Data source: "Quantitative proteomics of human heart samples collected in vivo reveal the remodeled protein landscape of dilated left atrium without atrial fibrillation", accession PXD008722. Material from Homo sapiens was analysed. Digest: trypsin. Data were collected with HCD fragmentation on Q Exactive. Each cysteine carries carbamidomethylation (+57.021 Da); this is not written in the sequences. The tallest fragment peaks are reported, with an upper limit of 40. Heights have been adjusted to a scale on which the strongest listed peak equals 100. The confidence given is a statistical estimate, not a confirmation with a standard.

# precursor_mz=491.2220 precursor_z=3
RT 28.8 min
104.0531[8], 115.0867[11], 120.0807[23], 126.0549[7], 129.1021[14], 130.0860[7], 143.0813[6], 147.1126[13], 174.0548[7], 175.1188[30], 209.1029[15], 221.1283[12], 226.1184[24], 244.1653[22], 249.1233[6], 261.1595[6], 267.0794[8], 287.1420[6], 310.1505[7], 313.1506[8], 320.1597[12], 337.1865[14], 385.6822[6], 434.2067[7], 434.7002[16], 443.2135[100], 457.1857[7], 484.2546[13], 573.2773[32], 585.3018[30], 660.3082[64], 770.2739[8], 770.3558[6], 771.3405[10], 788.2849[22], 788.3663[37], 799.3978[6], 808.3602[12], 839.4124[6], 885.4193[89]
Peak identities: 147.1126 y1 +K, 337.1865 y2 +W(kyn), 484.2546 y3 +F, 585.3018 y4 +T, 799.3978 y6 +DV, 209.1029 b2 +AH, 310.1505 b3 +T, 457.1857 b4 +M(ox), 788.2849 b7 +TDD, 129.1021 y1-H2O, 130.0860 y1-NH3, 320.1597 y2-NH3, 770.2739 b7-H2O, 104.0531 imm M, 120.0807 imm F
First choice: AHTM(ox)TDDVTFW(kyn)K
Certainty: 0.90
Lower-ranked matches: n/a
Modifications: oxidation on M4 and oxidation to kynurenine on W11
Chemical formula: C64H94N16O22S
Intensity explained: 27%
Cleavages seen: 9 of 11
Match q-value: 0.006
Species: Homo sapiens
Order not shown by the fragments: A1-H2, T5-D6